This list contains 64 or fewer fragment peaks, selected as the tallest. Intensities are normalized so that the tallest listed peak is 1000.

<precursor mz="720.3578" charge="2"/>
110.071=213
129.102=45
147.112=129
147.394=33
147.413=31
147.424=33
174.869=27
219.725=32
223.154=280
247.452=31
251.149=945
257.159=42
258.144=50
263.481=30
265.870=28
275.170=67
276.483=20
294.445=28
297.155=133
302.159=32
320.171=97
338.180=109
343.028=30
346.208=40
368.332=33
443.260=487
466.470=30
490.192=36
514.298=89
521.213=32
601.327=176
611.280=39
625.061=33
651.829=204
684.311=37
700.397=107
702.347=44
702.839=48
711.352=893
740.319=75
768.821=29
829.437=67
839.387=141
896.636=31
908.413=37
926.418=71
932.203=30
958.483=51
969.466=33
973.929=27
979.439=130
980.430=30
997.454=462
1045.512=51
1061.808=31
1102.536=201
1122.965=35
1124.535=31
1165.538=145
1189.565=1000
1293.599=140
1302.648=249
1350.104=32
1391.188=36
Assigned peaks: 147.112 is y1+ | 275.170 is y2+ | 346.208 is y3+ | 443.260 is y4+ | 514.298 is y5+ | 601.327 is y6+ | 700.397 is y7+ | 829.437 is y8+ | 958.483 is y9+ | 1045.512 is y10+ | 1102.536 is y11+ | 1189.565 is y12+ | 1302.648 is y13+ | 651.829 is y13++ | 251.149 is b2+ | 338.180 is b3+ | 611.280 is b6+ | 740.319 is b7+ | 839.387 is b8+ | 926.418 is b9+ | 997.454 is b10+ | 1165.538 is b12+ | 1293.599 is b13+ | 129.102 is y1-H2O+ | 257.159 is y2-H2O+ | 258.144 is y2-NH3+ | 320.171 is b3-H2O+ | 908.413 is b9-H2O+ | 979.439 is b10-H2O+ | 223.154 is a2+ | 969.466 is a10+ | 711.352 is precursor-H2O++ | 297.155 is internal PAQ | 110.071 is immonium H
Peptide candidates: {"HLSGSEEVSAPAQK": "99%"}
PTMs: none
Monoisotopic mass: 1438.7052 Da
Precursor mass error: -2.9 ppm
Intensity explained: 88%
Precursor neutral mass: 1438.701 Da

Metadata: Sample details: run type: standard. Fragmentation was done with HCD. No biological sample was used; the peptides were synthesised.